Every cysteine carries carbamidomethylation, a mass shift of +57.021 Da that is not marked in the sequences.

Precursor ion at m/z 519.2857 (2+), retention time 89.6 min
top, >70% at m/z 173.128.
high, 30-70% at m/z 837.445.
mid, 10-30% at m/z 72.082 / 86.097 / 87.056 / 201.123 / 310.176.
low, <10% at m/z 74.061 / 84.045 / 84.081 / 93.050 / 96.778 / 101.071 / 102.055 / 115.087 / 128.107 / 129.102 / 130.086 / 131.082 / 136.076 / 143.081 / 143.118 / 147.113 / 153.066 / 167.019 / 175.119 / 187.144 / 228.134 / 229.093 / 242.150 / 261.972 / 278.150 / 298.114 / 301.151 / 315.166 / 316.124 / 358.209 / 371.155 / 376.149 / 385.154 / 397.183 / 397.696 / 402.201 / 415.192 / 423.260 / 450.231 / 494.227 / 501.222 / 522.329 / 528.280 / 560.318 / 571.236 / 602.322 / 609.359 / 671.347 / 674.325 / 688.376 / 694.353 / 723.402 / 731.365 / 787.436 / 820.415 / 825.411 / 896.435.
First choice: SLNNSVLYK
Confidence in the match: near certain, 99%
Modified residues: none
Calculated monoisotopic mass: 1036.5553 Da
Precursor mass error: +1.5 ppm
Intensity explained: 72%
Bond coverage: 7 of 8
Precursor neutral mass: 1036.557 Da
Residues the ladder does not order: S1-L2
Ion assignments: 173.13 -> a2; 837.45 -> y7; 86.10 -> immonium L/I; 201.12 -> b2; 72.08 -> immonium V; 310.18 -> y2; 87.06 -> immonium N; 423.26 -> y3; 147.11 -> y1; 129.10 -> y1-H2O; 723.40 -> y6; 820.42 -> y7-NH3; 609.36 -> y5; 84.08 -> immonium K-NH3; 136.08 -> immonium Y; 130.09 -> y1-NH3; 522.33 -> y4; 415.19 -> internal NNSV; 229.09 -> internal NN; 228.13 -> internal LN; 298.11 -> internal NNS-H2O; 316.12 -> internal NNS; 301.15 -> internal NSV; 315.17 -> b3

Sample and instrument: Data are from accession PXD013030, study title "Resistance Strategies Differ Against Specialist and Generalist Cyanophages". Sample conditions: organism: Synechococcus; treatment: cyanophage infection. The proteins underwent trypsin digestion. Precursors were fragmented using HCD; instrument: Q Exactive.